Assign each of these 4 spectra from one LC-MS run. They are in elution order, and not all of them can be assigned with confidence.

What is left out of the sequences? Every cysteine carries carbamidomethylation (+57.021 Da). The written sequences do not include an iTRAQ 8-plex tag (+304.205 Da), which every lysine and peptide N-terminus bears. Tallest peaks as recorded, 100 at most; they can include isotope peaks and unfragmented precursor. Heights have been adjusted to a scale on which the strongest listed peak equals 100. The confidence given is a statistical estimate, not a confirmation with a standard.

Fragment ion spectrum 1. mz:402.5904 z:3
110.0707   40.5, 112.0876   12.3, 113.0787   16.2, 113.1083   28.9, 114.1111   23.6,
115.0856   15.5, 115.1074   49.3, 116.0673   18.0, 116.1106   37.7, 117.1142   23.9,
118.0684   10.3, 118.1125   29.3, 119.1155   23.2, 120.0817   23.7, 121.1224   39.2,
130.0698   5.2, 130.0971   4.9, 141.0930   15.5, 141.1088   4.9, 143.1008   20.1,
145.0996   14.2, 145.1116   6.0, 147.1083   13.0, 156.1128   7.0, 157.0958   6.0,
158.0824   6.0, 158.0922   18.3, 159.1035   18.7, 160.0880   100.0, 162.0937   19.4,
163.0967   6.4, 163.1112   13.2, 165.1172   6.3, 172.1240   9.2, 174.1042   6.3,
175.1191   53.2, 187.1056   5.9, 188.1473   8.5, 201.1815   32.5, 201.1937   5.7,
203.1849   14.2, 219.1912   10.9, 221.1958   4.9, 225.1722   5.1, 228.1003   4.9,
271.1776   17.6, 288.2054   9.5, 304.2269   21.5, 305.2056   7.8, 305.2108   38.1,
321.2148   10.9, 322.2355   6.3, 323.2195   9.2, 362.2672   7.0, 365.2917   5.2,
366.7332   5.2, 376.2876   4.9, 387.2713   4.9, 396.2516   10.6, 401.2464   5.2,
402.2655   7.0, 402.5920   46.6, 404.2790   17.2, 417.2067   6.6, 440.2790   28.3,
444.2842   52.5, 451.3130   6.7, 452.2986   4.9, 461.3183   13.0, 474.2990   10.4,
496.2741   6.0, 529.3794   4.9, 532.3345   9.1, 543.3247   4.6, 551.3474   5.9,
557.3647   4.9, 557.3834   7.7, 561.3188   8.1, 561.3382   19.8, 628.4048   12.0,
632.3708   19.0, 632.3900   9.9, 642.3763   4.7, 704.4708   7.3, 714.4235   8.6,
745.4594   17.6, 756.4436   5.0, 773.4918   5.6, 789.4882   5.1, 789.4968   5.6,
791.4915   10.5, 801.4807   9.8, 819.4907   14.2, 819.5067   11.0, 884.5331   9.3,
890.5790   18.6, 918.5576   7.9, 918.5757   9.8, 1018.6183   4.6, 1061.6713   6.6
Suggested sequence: RLASSVLR
How sure: 99%
Competing matches: none found
Molecular formula: C45[13C]7H96N17[15N]O14
Precursor error: -5.4 ppm
Organism: Mus musculus
Observed mass: 1204.749 Da
Annotation:
Imm-R-NH3 112.0876
reporter ion 113.1083
reporter ion 114.1111
reporter ion 115.1074
reporter ion 116.1106
reporter ion 117.1142
reporter ion 118.1125
reporter ion 119.1155
reporter ion 121.1224
y1-NH3 158.0922
y1 175.1191
y2-NH3 271.1776
y2 288.2054
cleaved tag 305.2108
b3(2+) 323.2195
b4(2+) 366.7332
y3 387.2713
precursor(3+) 402.5920
b1 461.3183
y4 474.2990
y5-H2O 543.3247
b2-NH3 557.3647
y5 561.3382
b3-NH3 628.4048
y6 632.3708
y7 745.4594
b5-H2O 801.4807
b5 819.5067
a6 890.5790
b6 918.5757

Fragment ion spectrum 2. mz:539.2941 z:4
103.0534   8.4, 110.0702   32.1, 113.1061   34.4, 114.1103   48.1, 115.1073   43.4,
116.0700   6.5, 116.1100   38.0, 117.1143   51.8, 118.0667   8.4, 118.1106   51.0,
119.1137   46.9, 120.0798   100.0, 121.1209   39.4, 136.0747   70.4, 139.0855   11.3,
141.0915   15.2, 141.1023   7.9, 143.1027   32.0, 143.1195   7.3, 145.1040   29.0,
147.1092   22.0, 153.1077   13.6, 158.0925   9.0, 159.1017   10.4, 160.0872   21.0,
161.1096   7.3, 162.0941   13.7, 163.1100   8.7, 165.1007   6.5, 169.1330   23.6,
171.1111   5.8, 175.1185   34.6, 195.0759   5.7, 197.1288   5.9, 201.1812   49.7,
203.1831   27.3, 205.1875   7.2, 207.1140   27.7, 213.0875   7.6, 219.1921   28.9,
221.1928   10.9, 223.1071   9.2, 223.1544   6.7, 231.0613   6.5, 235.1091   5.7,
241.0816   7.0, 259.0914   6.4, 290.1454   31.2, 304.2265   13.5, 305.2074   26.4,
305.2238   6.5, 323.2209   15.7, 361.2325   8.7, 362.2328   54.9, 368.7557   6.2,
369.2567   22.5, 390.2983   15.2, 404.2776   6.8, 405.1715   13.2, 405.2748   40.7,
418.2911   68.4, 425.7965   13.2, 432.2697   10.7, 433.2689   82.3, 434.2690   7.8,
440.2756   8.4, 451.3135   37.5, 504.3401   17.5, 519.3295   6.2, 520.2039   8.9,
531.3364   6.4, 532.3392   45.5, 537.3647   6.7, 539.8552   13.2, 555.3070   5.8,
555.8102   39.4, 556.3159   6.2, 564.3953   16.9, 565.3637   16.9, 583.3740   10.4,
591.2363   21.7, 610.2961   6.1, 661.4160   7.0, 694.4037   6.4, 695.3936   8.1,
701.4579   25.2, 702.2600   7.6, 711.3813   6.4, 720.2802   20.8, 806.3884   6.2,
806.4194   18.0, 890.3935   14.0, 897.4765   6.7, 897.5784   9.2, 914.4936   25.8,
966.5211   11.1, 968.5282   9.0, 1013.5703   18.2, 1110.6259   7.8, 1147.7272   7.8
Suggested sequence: KILDSVGIEADDDR
How sure: 90%
Competing matches: none found
Molecular formula: C78[13C]14H156N24[15N]2O32
Precursor error: -14.7 ppm
Organism: Mus musculus
Observed mass: 2153.147 Da
Annotation:
reporter ion 113.1061
reporter ion 114.1103
reporter ion 115.1073
reporter ion 116.1100
reporter ion 117.1143
reporter ion 118.1106
reporter ion 119.1137
reporter ion 121.1209
y1-NH3 158.0925
y1 175.1185
y2 290.1454
b1(2+) 369.2567
y3 405.1715
b2(2+) 425.7965
y4 520.2039
b4-NH3(2+) 531.3364
b5(2+) 583.3740
y5 591.2363
b7(2+) 661.4160
y6-H2O 702.2600
y6 720.2802
y8 890.3935
b5-H2O 1147.7272

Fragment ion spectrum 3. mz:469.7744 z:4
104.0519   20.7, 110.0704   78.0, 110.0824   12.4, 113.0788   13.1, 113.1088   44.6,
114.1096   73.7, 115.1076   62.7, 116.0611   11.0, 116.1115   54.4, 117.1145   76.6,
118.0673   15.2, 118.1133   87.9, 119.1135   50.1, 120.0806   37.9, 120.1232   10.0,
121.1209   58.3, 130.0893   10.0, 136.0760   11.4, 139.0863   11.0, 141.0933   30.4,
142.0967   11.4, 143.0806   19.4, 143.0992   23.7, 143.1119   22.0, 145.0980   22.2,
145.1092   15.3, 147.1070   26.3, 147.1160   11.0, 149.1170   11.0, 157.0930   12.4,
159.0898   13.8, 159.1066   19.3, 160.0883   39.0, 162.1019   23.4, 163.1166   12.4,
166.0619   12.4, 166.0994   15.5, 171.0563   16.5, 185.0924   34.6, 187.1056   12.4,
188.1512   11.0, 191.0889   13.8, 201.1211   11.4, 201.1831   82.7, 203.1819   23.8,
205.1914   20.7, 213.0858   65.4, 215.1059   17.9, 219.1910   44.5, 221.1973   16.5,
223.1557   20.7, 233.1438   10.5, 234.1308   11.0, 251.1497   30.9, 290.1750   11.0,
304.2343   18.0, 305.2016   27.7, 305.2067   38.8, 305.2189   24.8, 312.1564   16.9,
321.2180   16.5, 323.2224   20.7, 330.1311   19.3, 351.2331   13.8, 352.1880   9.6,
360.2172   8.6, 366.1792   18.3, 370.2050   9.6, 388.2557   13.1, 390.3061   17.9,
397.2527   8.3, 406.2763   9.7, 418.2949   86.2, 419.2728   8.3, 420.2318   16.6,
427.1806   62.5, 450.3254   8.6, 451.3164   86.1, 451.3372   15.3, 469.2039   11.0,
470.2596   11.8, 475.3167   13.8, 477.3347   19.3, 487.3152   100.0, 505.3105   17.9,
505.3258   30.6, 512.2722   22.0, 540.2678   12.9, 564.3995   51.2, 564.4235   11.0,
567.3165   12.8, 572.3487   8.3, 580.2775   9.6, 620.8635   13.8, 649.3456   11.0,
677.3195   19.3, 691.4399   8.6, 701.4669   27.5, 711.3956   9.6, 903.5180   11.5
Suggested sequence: ISMPDVDLHIK
How sure: 50%
Competing matches: ISMPDVDLHLK - 50%
The sequence fits with Ile and with Leu.
Observed mass: 1875.068 Da
Annotation (first sequence):
Imm-M 104.0519
Imm-H 110.0704
reporter ion 113.1088
reporter ion 114.1096
reporter ion 115.1076
reporter ion 116.1115
reporter ion 117.1145
reporter ion 118.1133
reporter ion 119.1135
reporter ion 121.1209
internal-PDV 312.1564
internal-DVD 330.1311
y3(2+) 351.2331
internal-DLH 366.1792
a1 390.3061
b1 418.2949
internal-PDVD 427.1806
y1 451.3164
a2 477.3347
b2-H2O 487.3152
b2 505.3258
internal-PDVDL 540.2678
y2 564.3995
y8(2+) 620.8635
internal-PDVDLH 677.3195
y3 701.4669

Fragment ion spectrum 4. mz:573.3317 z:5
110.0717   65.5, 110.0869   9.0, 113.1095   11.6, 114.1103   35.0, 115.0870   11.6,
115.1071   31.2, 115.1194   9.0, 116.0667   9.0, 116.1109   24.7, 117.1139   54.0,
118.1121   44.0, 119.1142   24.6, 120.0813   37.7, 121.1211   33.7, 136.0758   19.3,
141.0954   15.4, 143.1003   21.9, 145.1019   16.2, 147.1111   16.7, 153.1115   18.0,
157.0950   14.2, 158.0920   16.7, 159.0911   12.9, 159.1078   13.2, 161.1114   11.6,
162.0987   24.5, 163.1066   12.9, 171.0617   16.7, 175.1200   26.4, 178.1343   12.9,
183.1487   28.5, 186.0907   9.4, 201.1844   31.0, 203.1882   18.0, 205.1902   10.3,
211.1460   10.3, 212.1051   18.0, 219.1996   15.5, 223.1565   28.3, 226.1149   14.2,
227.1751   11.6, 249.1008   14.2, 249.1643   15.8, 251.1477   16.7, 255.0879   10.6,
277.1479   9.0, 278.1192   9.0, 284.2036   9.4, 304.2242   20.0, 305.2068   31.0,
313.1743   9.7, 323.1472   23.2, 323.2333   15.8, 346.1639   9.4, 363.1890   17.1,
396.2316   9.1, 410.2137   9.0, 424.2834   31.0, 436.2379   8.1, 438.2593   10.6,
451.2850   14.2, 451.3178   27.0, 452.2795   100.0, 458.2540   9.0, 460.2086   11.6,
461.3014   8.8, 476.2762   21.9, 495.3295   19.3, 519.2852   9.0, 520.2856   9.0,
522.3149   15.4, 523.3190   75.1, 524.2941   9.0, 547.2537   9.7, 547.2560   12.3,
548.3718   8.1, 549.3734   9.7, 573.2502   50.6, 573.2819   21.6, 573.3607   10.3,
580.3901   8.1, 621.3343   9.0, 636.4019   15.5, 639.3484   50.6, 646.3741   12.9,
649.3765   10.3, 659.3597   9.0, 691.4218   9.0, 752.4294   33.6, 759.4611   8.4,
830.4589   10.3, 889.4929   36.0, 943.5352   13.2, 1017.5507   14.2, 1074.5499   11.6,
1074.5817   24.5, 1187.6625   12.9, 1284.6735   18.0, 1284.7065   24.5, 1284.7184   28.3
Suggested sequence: FALPSPQHILGLPIGQHIYLSTR
How sure: 99%
Competing matches: none found
Molecular formula: C127[13C]7H212N35[15N]O33
Precursor error: -0.1 ppm
Organism: Mus musculus
Observed mass: 2861.622 Da
Annotation:
Imm-H 110.0717
reporter ion 113.1095
reporter ion 114.1103
reporter ion 115.1071
reporter ion 115.1194
reporter ion 116.1109
reporter ion 117.1139
reporter ion 118.1121
reporter ion 119.1142
reporter ion 121.1211
Imm-Y 136.0758
y1-NH3 158.0920
y1 175.1200
internal-GQH 323.1472
a1 424.2834
y7-H2O(2+) 436.2379
b1 452.2795
y4 476.2762
a2 495.3295
b2 523.3190
y5-H2O 621.3343
b3 636.4019
y5 639.3484
y17(3+) 649.3765
y6 752.4294
y7 889.4929
y8 1017.5507
y9 1074.5817
y10 1187.6625
y11 1284.7065

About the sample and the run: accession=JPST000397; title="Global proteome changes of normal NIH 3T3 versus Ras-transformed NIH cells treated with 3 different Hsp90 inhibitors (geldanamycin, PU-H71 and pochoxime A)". Species: Mus musculus. An isogenic pair of normal and Ras-transformed NIH-3T3 mouse fibroblasts was used to test how three chemically different Hsp90 inhibitors (geldanamycin, PU-H71, pochoxime A) change the proteome, and whether transformed cells are more sensitive. Cells were treated at IC25 doses or with DMSO for 24 h, and the eight conditions were multiplexed with iTRAQ 8-plex in three biological experiments, each fractionated before LC-MS/MS. Recorded for this sample: material: cultured fibroblast cells; time: 24 h treatment; medium: DMEM with 10% fetal bovine serum; mixed in run: normal NIH-3T3 and Ras-transformed NIH-3T3 cells treated with vehicle (DMSO), geldanamycin, PU-H71 or pochoxime A. Cleavage enzyme: trypsin. The mass spectrometer was TripleTOF 5600.